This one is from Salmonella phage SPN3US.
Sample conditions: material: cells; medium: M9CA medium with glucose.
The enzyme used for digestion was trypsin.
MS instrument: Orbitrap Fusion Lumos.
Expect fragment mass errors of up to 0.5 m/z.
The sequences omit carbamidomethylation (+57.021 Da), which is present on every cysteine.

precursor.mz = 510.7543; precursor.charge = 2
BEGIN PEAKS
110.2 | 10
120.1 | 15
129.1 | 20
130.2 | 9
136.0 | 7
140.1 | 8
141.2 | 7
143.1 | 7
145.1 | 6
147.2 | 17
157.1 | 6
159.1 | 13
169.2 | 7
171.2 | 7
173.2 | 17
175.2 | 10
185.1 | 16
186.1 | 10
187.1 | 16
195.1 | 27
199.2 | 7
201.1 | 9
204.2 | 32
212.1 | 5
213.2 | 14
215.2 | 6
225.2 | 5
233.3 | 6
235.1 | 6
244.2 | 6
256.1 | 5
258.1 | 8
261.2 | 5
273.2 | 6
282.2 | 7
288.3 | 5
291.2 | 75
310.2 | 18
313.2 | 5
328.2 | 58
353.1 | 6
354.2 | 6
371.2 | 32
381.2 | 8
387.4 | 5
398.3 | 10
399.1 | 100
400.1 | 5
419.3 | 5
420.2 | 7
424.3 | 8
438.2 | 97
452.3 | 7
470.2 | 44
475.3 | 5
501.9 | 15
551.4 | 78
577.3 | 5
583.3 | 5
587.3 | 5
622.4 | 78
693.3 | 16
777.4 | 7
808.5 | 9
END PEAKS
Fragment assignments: 120.1 is imm F; 129.1 is y1-H2O+; 147.2 is y1+; 185.1 is a2+; 187.1 is y2-NH3+; 195.1 is b2-H2O+; 204.2 is y2+; 213.2 is b2+; 273.2 is y3-H2O+; 291.2 is y3+; 310.2 is b3-H2O+; 328.2 is b3+; 371.2 is a4+; 381.2 is b4-H2O+; 399.1 is b4+; 400.1 is b4+ isotope; 420.2 is y4-H2O+; 438.2 is y4+; 452.3 is b5-H2O+; 470.2 is b5+; 501.9 is parent-H2O++; 551.4 is y5+; 583.3 is b6+; 622.4 is y6+; 693.3 is y7+; 808.5 is y8+
Putative peptide: (pyro)-QTDAALFSGK
P(correct): 99%
Molecular formula: C45H69N11O16
Precursor error: +1.6 ppm
Share of listed intensity explained: 75%
Bond coverage: 8 of 9
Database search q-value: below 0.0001
Observed mass: 1019.494 Da